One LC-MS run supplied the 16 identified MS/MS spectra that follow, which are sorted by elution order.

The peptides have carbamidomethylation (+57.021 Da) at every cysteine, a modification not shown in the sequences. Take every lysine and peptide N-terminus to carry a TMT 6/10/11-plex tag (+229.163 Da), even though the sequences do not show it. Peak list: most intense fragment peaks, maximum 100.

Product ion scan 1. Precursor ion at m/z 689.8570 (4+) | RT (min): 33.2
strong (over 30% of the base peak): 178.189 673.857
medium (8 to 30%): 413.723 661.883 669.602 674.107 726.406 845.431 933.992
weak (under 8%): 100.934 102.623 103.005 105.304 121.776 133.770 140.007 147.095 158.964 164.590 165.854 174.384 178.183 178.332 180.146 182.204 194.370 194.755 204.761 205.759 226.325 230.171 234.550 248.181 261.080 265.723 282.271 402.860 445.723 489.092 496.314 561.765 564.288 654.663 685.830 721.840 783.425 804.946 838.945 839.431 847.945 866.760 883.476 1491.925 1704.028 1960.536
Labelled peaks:
mz,ion
496.314,y4^2
661.883,y7^2 +TTE
726.406,y8^2 +E
783.425,y9^2 +N
847.945,y10^2 +E
933.992,y12^2 +TA
445.723,b5^2
838.945,y10-18^2
839.431,y10-17^2
673.857,prec-64^4
230.171,intact tag
674.107,prec-64^4 iso1
Top hit: RM(+15.99)QNDTAENETTEKEEK
P(correct): 0.90
Modified residues: oxidation on M2
Chemical formula: C104[13C]12H193N28[15N]3O43S
Error: +3.1 ppm
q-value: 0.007
Species: Homo sapiens

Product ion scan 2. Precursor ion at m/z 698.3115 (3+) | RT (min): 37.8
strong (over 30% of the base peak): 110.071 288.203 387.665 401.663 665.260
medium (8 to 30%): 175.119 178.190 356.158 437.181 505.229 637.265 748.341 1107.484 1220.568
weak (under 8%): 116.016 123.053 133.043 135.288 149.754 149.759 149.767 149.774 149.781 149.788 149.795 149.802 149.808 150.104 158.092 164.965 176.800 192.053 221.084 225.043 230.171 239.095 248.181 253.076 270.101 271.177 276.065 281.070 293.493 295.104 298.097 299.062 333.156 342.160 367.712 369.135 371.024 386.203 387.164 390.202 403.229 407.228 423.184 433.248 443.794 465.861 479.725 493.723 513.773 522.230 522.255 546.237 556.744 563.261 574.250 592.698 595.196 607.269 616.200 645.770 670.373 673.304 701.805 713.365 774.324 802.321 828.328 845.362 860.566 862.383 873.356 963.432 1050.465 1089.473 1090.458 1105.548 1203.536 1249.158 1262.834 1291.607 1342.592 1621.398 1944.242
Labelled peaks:
mz,ion
175.119,y1 +R
288.203,y2 +I
403.229,y3 +D
563.261,y4 +C
748.341,y6 +GQ
862.383,y7 +N
963.432,y8 +T
1050.465,y9 +S
1107.484,y10 +G
1220.568,y11 +L
1291.607,y12 +A
390.202,b1 +C
505.229,b2 +D
665.260,b3 +C
802.321,b4 +H
401.663,b4^2
873.356,b5 +A
437.181,b5^2
493.723,b6^2 +L
522.230,b7^2 +G
701.805,b11^2
158.092,y1-17
271.177,y2-17
386.203,y3-17
546.237,y4-17
845.362,y7-17
423.184,y7-17^2
1089.473,y10-18
1090.458,y10-17
1203.536,y11-17
556.744,b8-18^2
607.269,b9-18^2
637.265,a3
774.324,a4
270.101,int. CH-28
276.065,int. DC
298.097,int. CH
369.135,int. CHA
110.071,immonium H
133.043,immonium C(cam)
230.171,intact tag
Top hit: CDCHALGSTNGQCDIR
P(correct): 0.99
Modified residues: only the fixed ones
Chemical formula: C78[13C]4H134N27[15N]O30S3
Error: +1.9 ppm
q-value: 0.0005
Species: Homo sapiens

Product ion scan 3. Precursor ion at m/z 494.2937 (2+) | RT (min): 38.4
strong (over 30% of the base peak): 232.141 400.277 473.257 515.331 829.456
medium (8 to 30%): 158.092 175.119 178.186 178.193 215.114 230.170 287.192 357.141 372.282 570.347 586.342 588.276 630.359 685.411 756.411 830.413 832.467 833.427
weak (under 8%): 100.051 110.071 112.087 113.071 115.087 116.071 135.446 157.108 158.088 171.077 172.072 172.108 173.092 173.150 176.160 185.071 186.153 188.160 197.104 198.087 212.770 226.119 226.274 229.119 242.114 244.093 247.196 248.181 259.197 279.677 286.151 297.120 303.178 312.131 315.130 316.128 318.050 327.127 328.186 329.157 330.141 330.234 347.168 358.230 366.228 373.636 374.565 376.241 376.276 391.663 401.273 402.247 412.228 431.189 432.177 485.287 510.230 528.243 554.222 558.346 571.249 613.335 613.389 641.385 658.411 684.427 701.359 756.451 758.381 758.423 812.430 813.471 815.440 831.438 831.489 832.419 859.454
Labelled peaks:
mz,ion
175.119,y1 +R
232.141,y2 +G
303.178,y3 +A
402.247,y4 +V
515.331,y5 +I
630.359,y6 +D
358.230,b1 +Q
473.257,b2 +D
586.342,b3 +I
685.411,b4 +V
756.451,b5 +A
813.471,b6 +G
157.108,y1-18
158.092,y1-17
215.114,y2-17
286.151,y3-17
613.335,y6-17
330.234,a1
558.346,a3
485.287,prec-18^2
229.119,int. DI
328.186,int. DIV
112.087,immonium R-17
230.170,intact tag
Top hit: QDIVAGR
P(correct): 0.99
Modified residues: only the fixed ones
Chemical formula: C39[13C]4H75N12[15N]O13
Error: +1.7 ppm
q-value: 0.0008
Species: Homo sapiens

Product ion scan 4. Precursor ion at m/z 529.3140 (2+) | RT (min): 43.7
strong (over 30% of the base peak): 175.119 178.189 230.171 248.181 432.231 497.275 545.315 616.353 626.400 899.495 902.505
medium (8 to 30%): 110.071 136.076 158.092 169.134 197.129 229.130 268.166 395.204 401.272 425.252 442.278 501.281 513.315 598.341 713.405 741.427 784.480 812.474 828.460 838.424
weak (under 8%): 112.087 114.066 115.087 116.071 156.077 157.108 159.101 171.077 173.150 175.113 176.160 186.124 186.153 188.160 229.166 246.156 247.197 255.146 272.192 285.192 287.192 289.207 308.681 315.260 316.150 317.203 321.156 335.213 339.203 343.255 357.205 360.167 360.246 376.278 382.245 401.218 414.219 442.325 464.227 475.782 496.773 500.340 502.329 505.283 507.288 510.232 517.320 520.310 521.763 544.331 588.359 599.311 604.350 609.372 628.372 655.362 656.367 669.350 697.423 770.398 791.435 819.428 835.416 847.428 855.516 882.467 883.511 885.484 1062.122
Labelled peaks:
mz,ion
175.119,y1 +R
246.156,y2 +A
442.278,y4 +PV
513.315,y5 +A
626.400,y6 +I
741.427,y7 +D
317.203,b1 +S
432.231,b2 +D
545.315,b3 +I
616.353,b4 +A
713.405,b5 +P
812.474,b6 +V
883.511,b7 +A
157.108,y1-18
158.092,y1-17
229.130,y2-17
425.252,y4-17
609.372,y6-17
414.219,b2-18
598.341,b4-18
289.207,a1
517.320,a3
588.359,a4
784.480,a6
855.516,a7
520.310,prec-18^2
169.134,int. PV-28
197.129,int. PV
268.166,int. APV
339.203,int. APVA
112.087,immonium R-17
230.171,intact tag
Top hit: SDIAPVAR
P(correct): 0.99
Modified residues: only the fixed ones
Chemical formula: C43[13C]4H81N12[15N]O14
Error: +0.4 ppm
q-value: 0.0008

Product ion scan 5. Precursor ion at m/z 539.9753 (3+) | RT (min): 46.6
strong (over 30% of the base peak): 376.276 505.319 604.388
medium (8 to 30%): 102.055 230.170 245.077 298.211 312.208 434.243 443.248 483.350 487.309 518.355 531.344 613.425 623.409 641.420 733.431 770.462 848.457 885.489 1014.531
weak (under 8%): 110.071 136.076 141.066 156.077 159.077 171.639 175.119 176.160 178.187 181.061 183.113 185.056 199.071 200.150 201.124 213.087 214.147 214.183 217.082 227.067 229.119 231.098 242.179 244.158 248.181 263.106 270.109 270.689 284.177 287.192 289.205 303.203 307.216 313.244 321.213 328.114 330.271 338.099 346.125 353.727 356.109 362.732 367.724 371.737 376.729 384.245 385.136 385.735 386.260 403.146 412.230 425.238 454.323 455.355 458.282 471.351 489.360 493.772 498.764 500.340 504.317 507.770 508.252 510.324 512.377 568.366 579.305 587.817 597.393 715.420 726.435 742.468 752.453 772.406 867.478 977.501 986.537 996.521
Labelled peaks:
mz,ion
376.276,y1 +K
489.360,y2 +L
604.388,y3 +D
733.431,y4 +E
287.192,b1 +G
772.406,b5
885.489,b6 +I
1014.531,b7 +E
471.351,y2-18
715.420,y4-18
867.478,b6-18
996.521,b7-18
986.537,a7
102.055,immonium E
230.170,intact tag
Top hit: GEQDLIEDLK
P(correct): 0.99
Modified residues: only the fixed ones
Chemical formula: C65[13C]8H122N14[15N]2O24
Error: +0.8 ppm
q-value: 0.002
Species: Homo sapiens

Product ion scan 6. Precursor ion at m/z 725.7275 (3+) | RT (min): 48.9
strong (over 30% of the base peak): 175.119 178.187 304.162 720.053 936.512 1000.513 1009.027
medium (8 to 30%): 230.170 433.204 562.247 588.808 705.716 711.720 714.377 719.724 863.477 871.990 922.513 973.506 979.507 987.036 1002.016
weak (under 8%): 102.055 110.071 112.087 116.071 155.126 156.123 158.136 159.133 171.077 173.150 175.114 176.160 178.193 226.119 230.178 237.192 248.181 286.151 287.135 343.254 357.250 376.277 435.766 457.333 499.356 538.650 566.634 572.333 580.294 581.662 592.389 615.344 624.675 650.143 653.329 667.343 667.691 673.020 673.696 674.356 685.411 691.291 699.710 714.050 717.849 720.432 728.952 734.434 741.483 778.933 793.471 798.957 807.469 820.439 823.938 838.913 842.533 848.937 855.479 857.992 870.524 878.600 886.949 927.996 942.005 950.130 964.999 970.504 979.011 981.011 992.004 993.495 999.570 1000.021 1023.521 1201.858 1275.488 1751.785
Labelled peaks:
mz,ion
175.119,y1 +R
304.162,y2 +E
433.204,y3 +E
562.247,y4 +E
691.291,y5 +E
588.808,y7^2 +QK
653.329,y8^2 +E
717.849,y9^2 +E
838.913,y11^2 +LE
343.254,b1 +L
499.356,b2 +R
741.483,b4 +LE
870.524,b5 +E
435.766,b5^2
999.570,b6 +E
807.469,b9^2 +QKE
871.990,b10^2 +E
936.512,b11^2 +E
286.151,y2-18
287.135,y2-17
580.294,y7-17^2
734.434,b8-17^2
798.957,b9-17^2
863.477,b10-17^2
927.996,b11-17^2
842.533,a5
719.724,prec-18^3
720.053,prec-17^3
102.055,immonium E
112.087,immonium R-17
230.170,intact tag
Top hit: LRLEEEQKEEEER
P(correct): 0.99
Modified residues: only the fixed ones
Chemical formula: C86[13C]8H157N23[15N]2O33
Error: +1.0 ppm
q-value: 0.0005
Species: Homo sapiens

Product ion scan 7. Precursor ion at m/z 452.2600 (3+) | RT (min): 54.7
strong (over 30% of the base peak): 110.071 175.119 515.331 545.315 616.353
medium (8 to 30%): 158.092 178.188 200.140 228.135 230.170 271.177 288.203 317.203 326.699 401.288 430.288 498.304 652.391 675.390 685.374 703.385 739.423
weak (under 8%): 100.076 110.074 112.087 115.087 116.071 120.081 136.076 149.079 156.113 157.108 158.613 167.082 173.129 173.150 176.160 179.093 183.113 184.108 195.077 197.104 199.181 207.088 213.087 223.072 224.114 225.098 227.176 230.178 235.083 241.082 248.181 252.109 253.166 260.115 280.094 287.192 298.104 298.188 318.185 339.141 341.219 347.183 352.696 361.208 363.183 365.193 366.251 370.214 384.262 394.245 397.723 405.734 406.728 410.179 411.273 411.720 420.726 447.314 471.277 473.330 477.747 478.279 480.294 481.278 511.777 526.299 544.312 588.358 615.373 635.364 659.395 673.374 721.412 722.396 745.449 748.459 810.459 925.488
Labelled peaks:
mz,ion
175.119,y1 +R
288.203,y2 +L
401.288,y3 +L
515.331,y4 +N
652.391,y5 +H
326.699,y5^2
739.423,y6 +S
370.214,y6^2
810.459,y7 +A
405.734,y7^2
925.488,y8 +D
317.203,b1 +S
430.288,b2 +L
545.315,b3 +D
616.353,b4 +A
703.385,b5 +S
420.726,b6^2 +H
477.747,b7^2 +N
157.108,y1-18
158.092,y1-17
271.177,y2-17
384.262,y3-17
498.304,y4-17
635.364,y5-17
318.185,y5-17^2
721.412,y6-18
722.396,y6-17
361.208,y6-18^2
685.374,b5-18
411.720,b6-18^2
588.358,a4
675.390,a5
197.104,int. SH-28
199.181,int. LL-28
200.140,int. NL-28
207.088,int. SH-18
224.114,int. HN-28
225.098,int. SH
227.176,int. LL
228.135,int. NL
252.109,int. HN
339.141,int. SHN
341.219,int. NLL
365.193,int. HNL
410.179,int. ASHN
478.279,int. HNLL
110.071,immonium H
112.087,immonium R-17
230.170,intact tag
Top hit: SLDASHNLLR
P(correct): 0.99
Modified residues: only the fixed ones
Chemical formula: C55[13C]4H100N17[15N]O18
Error: +1.0 ppm
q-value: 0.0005
Species: Homo sapiens

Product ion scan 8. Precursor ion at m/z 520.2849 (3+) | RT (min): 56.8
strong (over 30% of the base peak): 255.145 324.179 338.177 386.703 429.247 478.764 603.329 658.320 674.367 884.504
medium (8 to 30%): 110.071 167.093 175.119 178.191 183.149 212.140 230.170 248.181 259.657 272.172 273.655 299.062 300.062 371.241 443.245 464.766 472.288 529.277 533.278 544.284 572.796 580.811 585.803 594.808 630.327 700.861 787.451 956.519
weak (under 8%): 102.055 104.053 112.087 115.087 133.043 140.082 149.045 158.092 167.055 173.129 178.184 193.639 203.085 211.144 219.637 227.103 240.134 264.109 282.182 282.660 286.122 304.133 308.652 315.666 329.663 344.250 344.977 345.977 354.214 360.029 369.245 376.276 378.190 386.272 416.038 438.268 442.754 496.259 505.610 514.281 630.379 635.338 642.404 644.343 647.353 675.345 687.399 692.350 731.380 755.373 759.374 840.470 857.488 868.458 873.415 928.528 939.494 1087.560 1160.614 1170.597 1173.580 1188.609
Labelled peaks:
mz,ion
175.119,y1 +R
272.172,y2 +P
371.241,y3 +V
472.288,y4 +T
603.329,y5 +M
674.367,y6 +A
787.451,y7 +I
884.504,y8 +P
442.754,y8^2
1173.580,y10 +CE
386.272,b1 +R
193.639,b1^2
273.655,b2^2 +C
675.345,b3 +E
338.177,b3^2
386.703,b4^2 +P
443.245,b5^2 +I
956.519,b6 +A
478.764,b6^2
1087.560,b7 +M
544.284,b7^2
1188.609,b8 +T
594.808,b8^2
644.343,b9^2 +V
158.092,y1-17
255.145,y2-17
354.214,y3-17
529.277,b2-17
658.320,b3-17
329.663,b3-17^2
755.373,b4-17
378.190,b4-17^2
868.458,b5-17
939.494,b6-17
1170.597,b8-18
585.803,b8-18^2
635.338,b9-18^2
647.353,a3
928.528,a6
1160.614,a8
514.281,prec-18^3
183.149,int. PI-28
203.085,int. AM
211.144,int. PI
227.103,int. EP
282.182,int. PIA
286.122,int. AMT-18
304.133,int. AMT
102.055,immonium E
104.053,immonium M
112.087,immonium R-17
133.043,immonium C(cam)
230.170,intact tag
Top hit: RCEPIAMTVPR
P(correct): 0.99
Modified residues: only the fixed ones
Chemical formula: C63[13C]4H116N19[15N]O18S2
Error: +0.4 ppm
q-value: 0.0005
Species: Homo sapiens

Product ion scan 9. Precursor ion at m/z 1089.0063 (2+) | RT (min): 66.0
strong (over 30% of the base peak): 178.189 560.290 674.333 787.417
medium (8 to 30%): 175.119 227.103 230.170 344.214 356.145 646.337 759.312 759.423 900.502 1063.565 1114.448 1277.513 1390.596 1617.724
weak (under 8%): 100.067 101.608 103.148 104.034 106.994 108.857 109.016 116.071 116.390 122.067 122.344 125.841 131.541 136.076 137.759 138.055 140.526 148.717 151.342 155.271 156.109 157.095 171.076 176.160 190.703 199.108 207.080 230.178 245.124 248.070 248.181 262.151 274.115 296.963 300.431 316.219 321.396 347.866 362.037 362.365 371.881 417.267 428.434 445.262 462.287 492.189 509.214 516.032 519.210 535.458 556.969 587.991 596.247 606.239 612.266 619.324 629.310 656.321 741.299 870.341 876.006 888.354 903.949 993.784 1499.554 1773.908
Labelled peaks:
mz,ion
175.119,y1 +R
262.151,y2 +S
509.214,y4 +SC
596.247,y5 +S
759.312,y6 +Y
888.354,y7 +E
1114.448,y9 +PE
1277.513,y10 +Y
1390.596,y11 +I
1617.724,y13 +NI
344.214,b1 +N
445.262,b2 +T
560.290,b3 +D
674.333,b4 +N
787.417,b5 +I
900.502,b6 +I
1063.565,b7 +Y
245.124,y2-17
492.189,y4-17
741.299,y6-18
870.341,y7-18
656.321,b4-18
316.219,a1
417.267,a2
646.337,a4
759.423,a5
199.108,int. PE-28
227.103,int. PE
248.070,int. SC
356.145,int. PEE
519.210,int. YPEE
606.239,int. PEEYS
136.076,immonium Y
230.170,intact tag
Top hit: NTDNIIYPEEYSSCSR
P(correct): 0.99
Modified residues: only the fixed ones
Chemical formula: C89[13C]4H142N23[15N]O34S
Error: +1.6 ppm
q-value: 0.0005
Species: Homo sapiens

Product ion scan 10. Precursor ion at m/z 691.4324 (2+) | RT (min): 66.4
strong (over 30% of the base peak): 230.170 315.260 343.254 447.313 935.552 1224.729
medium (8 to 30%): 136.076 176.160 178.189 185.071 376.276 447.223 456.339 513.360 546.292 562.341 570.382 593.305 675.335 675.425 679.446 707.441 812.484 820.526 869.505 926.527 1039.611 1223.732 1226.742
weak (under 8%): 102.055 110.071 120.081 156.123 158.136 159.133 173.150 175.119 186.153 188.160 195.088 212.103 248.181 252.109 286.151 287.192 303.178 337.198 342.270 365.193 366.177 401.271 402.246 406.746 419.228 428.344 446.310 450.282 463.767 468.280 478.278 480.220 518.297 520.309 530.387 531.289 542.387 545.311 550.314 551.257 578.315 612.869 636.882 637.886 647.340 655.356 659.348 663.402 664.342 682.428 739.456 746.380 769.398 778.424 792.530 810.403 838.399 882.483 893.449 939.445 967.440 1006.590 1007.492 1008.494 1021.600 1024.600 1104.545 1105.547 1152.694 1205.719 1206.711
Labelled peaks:
mz,ion
376.276,y1 +K
447.313,y2 +A
562.341,y3 +D
675.425,y4 +L
812.484,y5 +H
406.746,y5^2
869.505,y6 +G
926.527,y7 +G
463.767,y7^2
1039.611,y8 +L
520.309,y8^2
343.254,b1 +I
456.339,b2 +L
513.360,b3 +G
570.382,b4 +G
707.441,b5 +H
820.526,b6 +L
935.552,b7 +D
468.280,b7^2
1006.590,b8 +A
545.311,y3-17
1021.600,y8-18
315.260,a1
428.344,a2
542.387,a4
679.446,a5
792.530,a6
682.428,prec-18^2
195.088,int. GH
252.109,int. GGH
365.193,int. LGGH
366.177,int. HLD
110.071,immonium H
230.170,intact tag
Top hit: ILGGHLDAK
P(correct): 0.99
Modified residues: only the fixed ones
Chemical formula: C57[13C]8H110N14[15N]2O16
Error: +0.6 ppm
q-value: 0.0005

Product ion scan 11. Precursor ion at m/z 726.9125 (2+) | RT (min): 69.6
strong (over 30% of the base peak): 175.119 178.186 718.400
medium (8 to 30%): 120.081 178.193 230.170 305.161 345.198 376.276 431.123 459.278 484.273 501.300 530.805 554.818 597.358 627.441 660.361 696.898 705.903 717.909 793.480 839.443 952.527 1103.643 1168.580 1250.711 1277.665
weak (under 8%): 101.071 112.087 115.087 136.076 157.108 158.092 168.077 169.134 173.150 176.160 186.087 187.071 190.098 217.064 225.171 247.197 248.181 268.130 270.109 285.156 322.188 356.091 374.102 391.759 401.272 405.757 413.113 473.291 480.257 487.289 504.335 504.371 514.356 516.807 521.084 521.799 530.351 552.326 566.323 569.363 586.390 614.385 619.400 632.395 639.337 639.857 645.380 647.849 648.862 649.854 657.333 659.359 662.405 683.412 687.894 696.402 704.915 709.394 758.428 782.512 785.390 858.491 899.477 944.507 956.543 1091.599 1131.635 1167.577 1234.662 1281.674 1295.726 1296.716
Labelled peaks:
mz,ion
175.119,y1 +R
322.188,y2 +F
480.257,y4 +SA
839.443,y7 +PVY
952.527,y8 +I
554.818,y9^2 +R
345.198,b1 +D
501.300,b2 +R
614.385,b3 +I
405.757,b5^2 +PV
487.289,b6^2 +Y
530.805,b7^2 +S
1131.635,b8 +A
566.323,b8^2
639.857,b9^2 +F
157.108,y1-18
158.092,y1-17
305.161,y2-17
1091.599,y9-17
484.273,b2-17
597.358,b3-17
793.480,b5-17
956.543,b6-17
521.799,b7-18^2
586.390,a3
1103.643,a8
717.909,prec-18^2
718.400,prec-17^2
112.087,immonium R-17
120.081,immonium F
136.076,immonium Y
230.170,intact tag
Top hit: DRIPVYSAFR
P(correct): 0.99
Modified residues: only the fixed ones
Chemical formula: C64[13C]4H106N17[15N]O17
Error: +1.1 ppm
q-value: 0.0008
Species: Homo sapiens

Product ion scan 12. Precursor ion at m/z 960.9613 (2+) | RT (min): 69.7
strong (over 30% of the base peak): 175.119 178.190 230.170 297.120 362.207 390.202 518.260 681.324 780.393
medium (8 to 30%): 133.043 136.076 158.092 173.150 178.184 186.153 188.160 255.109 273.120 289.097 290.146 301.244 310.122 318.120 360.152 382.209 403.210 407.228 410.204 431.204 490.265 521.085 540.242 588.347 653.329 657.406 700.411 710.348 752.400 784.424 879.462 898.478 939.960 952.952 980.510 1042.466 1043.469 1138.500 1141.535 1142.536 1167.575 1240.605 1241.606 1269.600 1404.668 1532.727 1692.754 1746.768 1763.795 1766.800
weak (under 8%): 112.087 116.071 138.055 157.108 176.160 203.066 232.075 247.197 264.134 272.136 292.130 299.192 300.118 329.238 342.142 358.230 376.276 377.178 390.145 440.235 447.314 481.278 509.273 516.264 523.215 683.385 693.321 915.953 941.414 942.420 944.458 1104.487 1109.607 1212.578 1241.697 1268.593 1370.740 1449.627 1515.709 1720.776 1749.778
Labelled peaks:
mz,ion
175.119,y1 +R
290.146,y2 +D
377.178,y3 +S
540.242,y4 +Y
653.329,y5 +L
710.348,y6 +G
941.414,y8 +CA
1042.466,y9 +T
1141.535,y10 +V
1240.605,y11 +V
390.202,b1 +C
518.260,b2 +Q
681.324,b3 +Y
780.393,b4 +V
879.462,b5 +V
980.510,b6 +T
1268.593,b9 +CAG
157.108,y1-18
158.092,y1-17
272.136,y2-18
273.120,y2-17
360.152,y3-17
523.215,y4-17
693.321,y6-17
362.207,a1
490.265,a2
752.400,a4
289.097,int. CAG
390.145,int. TCAG
112.087,immonium R-17
133.043,immonium C(cam)
136.076,immonium Y
230.170,intact tag
942.420,y8 iso1
1142.536,y10 iso1
Top hit: CQYVVTCAGLYSDR
P(correct): 0.99
Modified residues: only the fixed ones
Chemical formula: C79[13C]4H130N21[15N]O26S2
Error: +0.4 ppm
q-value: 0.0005
Species: Homo sapiens

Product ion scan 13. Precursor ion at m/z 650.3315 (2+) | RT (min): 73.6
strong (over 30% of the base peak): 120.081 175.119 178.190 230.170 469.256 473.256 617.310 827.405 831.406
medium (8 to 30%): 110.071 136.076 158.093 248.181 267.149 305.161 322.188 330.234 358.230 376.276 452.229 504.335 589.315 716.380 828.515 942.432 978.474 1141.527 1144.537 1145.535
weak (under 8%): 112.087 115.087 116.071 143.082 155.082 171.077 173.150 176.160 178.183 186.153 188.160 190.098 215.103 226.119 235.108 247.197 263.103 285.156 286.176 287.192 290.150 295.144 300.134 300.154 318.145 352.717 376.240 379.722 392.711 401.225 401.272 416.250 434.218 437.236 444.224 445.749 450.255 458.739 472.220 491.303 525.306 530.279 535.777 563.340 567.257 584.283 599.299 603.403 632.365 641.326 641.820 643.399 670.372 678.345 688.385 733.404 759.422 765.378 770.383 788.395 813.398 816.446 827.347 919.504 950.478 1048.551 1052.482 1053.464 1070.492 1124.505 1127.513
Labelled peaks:
mz,ion
175.119,y1 +R
322.188,y2 +F
469.256,y3 +F
584.283,y4 +D
770.383,y6 +SV
827.405,y7 +G
942.432,y8 +D
358.230,b1 +Q
473.256,b2 +D
530.279,b3 +G
617.310,b4 +S
716.380,b5 +V
831.406,b6 +D
978.474,b7 +F
158.093,y1-17
305.161,y2-17
452.229,y3-17
567.257,y4-17
599.299,b4-18
813.398,b6-18
330.234,a1
589.315,a4
688.385,a5
950.478,a7
641.326,prec-18^2
641.820,prec-17^2
215.103,int. VD
235.108,int. DF-28
263.103,int. DF
267.149,int. FF-28
295.144,int. FF
112.087,immonium R-17
120.081,immonium F
230.170,intact tag
Top hit: QDGSVDFFR
P(correct): 0.99
Modified residues: only the fixed ones
Chemical formula: C55[13C]4H87N14[15N]O18
Error: +2.0 ppm
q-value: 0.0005
Species: Homo sapiens

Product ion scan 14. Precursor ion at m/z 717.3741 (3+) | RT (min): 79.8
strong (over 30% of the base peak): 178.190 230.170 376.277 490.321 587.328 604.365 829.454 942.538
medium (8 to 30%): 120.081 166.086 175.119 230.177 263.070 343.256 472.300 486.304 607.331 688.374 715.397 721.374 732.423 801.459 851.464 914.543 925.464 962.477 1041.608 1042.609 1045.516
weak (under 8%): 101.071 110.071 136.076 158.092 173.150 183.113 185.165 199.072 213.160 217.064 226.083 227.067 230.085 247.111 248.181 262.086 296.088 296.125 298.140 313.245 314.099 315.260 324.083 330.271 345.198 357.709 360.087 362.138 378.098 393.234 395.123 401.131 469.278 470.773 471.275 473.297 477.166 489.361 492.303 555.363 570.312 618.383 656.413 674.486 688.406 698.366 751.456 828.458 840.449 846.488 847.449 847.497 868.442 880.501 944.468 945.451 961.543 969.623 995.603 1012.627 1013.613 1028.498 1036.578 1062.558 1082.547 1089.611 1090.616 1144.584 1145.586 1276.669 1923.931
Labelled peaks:
mz,ion
376.277,y1 +K
490.321,y2 +N
604.365,y3 +N
732.423,y4 +Q
847.449,y5 +D
962.477,y6 +D
343.256,b1 +L
472.300,b2 +E
587.328,b3 +D
829.454,b5 +EI
942.538,b6 +L
1041.608,b7 +V
473.297,y2-17
715.397,y4-17
944.468,y6-18
945.451,y6-17
1045.516,y7-64
1144.584,y8-64
315.260,a1
801.459,a5
914.543,a6
1013.613,a7
185.165,int. LV-28
213.160,int. LV
247.111,int. VM(+15.99)
263.070,int. M(+15.99)D
362.138,int. VM(+15.99)D
378.098,int. M(+15.99)DD
477.166,int. VM(+15.99)DD
101.071,immonium Q
230.170,intact tag
1042.609,b7 iso1
1145.586,y8-64 iso1
Top hit: LEDEILVM(+15.99)DDQNNK
P(correct): 0.99
Modified residues: oxidation on M8
Chemical formula: C85[13C]8H154N20[15N]2O33S
Error: +1.2 ppm
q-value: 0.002
Species: Homo sapiens

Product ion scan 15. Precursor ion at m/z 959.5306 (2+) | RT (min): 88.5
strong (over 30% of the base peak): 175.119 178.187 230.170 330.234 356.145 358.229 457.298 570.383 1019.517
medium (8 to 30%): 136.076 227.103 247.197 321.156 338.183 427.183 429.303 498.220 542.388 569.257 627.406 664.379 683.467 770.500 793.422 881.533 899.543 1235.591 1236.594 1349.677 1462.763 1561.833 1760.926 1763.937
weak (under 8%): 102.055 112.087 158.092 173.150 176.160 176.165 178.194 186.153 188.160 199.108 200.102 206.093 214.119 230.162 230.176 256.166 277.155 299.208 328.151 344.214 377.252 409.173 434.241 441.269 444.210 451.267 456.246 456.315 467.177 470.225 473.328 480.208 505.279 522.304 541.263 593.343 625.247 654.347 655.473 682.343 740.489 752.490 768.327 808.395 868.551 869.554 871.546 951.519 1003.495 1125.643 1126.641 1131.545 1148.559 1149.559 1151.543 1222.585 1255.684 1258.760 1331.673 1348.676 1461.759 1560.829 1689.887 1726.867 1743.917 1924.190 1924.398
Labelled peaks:
mz,ion
175.119,y1 +R
338.183,y2 +Y
451.267,y3 +L
522.304,y4 +A
593.343,y5 +A
664.379,y6 +A
793.422,y7 +E
1019.517,y9 +PE
1148.559,y10 +E
1235.591,y11 +S
1348.676,y12 +L
1461.759,y13 +L
1560.829,y14 +V
358.229,b1 +Q
457.298,b2 +V
570.383,b3 +L
683.467,b4 +L
770.500,b5 +S
899.543,b6 +E
1125.643,b8 +PE
158.092,y1-17
321.156,y2-17
434.241,y3-17
505.279,y4-17
752.490,b5-18
881.533,b6-18
330.234,a1
429.303,a2
542.388,a3
655.473,a4
871.546,a6
199.108,int. EP-28
214.119,int. AAA
227.103,int. EP
256.166,int. AAL
277.155,int. LY
356.145,int. EPE
427.183,int. PEEA
498.220,int. PEEAA
569.257,int. PEEAAA
102.055,immonium E
112.087,immonium R-17
136.076,immonium Y
230.170,intact tag
1126.641,b8 iso1
1149.559,y10 iso1
1236.594,y11 iso1
Top hit: QVLLSEPEEAAALYR
P(correct): 0.99
Modified residues: only the fixed ones
Chemical formula: C83[13C]4H141N20[15N]O27
Error: +2.9 ppm
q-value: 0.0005
Species: Homo sapiens

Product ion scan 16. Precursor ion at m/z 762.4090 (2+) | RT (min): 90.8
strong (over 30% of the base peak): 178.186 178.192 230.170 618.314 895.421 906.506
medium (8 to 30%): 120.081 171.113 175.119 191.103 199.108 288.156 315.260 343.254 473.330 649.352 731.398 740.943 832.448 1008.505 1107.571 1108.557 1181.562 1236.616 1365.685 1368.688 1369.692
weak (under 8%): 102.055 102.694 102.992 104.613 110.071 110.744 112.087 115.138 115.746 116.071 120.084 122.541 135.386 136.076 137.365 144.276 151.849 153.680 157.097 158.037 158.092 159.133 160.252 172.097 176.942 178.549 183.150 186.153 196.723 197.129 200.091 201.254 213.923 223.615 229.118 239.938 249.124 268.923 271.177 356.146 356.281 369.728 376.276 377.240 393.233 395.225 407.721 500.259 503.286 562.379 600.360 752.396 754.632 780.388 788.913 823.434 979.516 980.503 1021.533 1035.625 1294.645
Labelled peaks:
mz,ion
175.119,y1 +R
906.506,y7
1021.533,y8 +D
1181.562,y9 +C
343.254,b1 +L
503.286,b2 +C
618.314,b3 +D
731.398,b4 +L
832.448,b5 +T
979.516,b6 +F
1108.557,b7 +E
1236.616,b8 +Q
158.092,y1-17
271.177,y2-17
315.260,a1
102.055,immonium E
112.087,immonium R-17
120.081,immonium F
230.170,intact tag
Top hit: LCDLTFEQIR
P(correct): 0.99
Modified residues: only the fixed ones
Chemical formula: C64[13C]4H111N16[15N]O20S
Error: +1.2 ppm
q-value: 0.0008
Species: Homo sapiens

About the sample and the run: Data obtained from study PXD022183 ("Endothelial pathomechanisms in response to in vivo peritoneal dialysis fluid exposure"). Organism: Homo sapiens. Peptides were produced with trypsin as the protease. Instrument: Q Exactive, HCD.